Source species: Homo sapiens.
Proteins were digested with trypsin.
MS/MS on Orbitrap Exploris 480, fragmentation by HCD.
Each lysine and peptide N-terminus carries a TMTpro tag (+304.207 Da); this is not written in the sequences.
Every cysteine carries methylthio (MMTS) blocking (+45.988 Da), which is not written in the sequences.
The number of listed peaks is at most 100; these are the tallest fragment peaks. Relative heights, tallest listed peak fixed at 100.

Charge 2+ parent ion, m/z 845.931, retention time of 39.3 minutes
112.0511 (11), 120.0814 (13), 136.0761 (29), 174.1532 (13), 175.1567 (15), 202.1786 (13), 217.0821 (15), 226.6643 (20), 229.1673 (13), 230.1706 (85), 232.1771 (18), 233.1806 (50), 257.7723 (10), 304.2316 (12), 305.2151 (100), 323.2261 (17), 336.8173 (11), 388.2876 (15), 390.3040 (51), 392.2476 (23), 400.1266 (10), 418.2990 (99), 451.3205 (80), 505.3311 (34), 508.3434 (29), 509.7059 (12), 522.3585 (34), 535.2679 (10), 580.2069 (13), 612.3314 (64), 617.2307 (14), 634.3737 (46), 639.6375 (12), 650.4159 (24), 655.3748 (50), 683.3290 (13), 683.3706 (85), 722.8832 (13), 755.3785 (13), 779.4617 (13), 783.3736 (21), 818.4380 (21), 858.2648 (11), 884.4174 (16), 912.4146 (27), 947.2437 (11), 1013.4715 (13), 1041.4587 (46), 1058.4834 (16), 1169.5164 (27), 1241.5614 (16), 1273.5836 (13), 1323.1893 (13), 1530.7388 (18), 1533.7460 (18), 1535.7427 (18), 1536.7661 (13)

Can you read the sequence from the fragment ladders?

The precursor appears at m/z 845.931 with charge 2+; its neutral mass is 1689.847 Da.

With water plus a proton (19.018) as the starting point, the y ladder from the C-terminus reads:
y1 451.3205: +432.3027 = K(+304.21)
y2 522.3585: +71.0380 = A
y3 650.4159: +128.0574 = Q
y4 779.4617: +129.0458 = E
y ion 1273.5836: +494.1219 = a gap (residues unknown)
From the final y ion to the whole peptide (MH+): 417.27 = L/I with the terminal +304.21

b ladder from the N-terminus, baseline proton = 1.007:
b1 418.2990: +417.2917 = L/I with the terminal +304.21
b2 505.3311: +87.0321 = S
b3 634.3737: +129.0426 = E
b4 783.3736: +148.9999 = C(+45.99)
b5 912.4146: +129.0410 = E
b6 1041.4587: +129.0441 = E
b7 1169.5164: +128.0577 = Q
End of the b ladder to MH+ - H2O: 503.33 = a gap consistent with A + K(+304.21)

Peptide match LSECEEQAK; calc. mass 1689.856 Da. Caveat: nothing in these steps tells L from I.

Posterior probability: 99%
Matched peaks:
intact tag 305.2151
b1 418.2990
y1 451.3205
a1 390.3040
b6 1041.4587
b3 634.3737
b2 505.3311
y2 522.3585
b7 1169.5164
b5 912.4146
y3 650.4159
b4 783.3736
a5 884.4174
a4 755.3785
y4 779.4617
y8 1273.5836